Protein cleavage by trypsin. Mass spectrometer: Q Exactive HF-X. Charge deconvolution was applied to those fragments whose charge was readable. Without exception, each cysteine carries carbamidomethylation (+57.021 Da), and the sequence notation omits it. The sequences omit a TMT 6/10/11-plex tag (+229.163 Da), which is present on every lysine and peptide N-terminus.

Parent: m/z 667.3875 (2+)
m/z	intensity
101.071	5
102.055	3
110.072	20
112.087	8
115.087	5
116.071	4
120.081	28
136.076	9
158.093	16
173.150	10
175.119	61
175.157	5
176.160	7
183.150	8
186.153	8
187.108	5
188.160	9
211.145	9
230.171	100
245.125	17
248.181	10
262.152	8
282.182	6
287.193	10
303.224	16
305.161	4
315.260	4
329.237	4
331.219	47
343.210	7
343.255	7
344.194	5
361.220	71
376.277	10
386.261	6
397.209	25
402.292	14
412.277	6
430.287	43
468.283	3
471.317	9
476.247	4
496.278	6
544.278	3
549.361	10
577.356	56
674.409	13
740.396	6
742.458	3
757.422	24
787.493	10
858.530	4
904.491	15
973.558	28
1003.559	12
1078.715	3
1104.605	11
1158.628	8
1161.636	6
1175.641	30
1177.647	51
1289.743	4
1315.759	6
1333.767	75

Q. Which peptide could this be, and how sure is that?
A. TVFPLADVSR [0.99]

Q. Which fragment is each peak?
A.
- 112.087: R-NH3 immonium
- 120.081: F immonium
- 158.093: y1-NH3
- 175.119: y1
- 183.150: internal-PL-CO
- 187.108: internal-VS
- 211.145: internal-PL
- 230.171: cleaved tag
- 245.125: y2-NH3
- 262.152: y2
- 282.182: internal-PLA
- 303.224: a1
- 331.219: b1
- 343.210: y3-H2O
- 344.194: y3-NH3
- 361.220: y3
- 397.209: internal-PLAD
- 402.292: a2
- 412.277: b2-H2O
- 430.287: b2
- 476.247: y4
- 496.278: internal-PLADV
- 549.361: a3
- 577.356: b3
- 674.409: b4
- 740.396: y7-NH3
- 757.422: y7
- 787.493: b5
- 858.530: b6
- 904.491: y8
- 973.558: b7
- 1003.559: y9
- 1333.767: parent

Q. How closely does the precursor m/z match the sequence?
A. Calculation gives m/z 667.3875, hence an error of 0.0 ppm.

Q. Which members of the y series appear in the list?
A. y1, y2, y3, y4, y7, y8 and y9.

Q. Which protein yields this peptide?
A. Cell surface hyaluronidase CEMIP2 (CEMIP2, Q9UHN6), residues 1263 to 1272.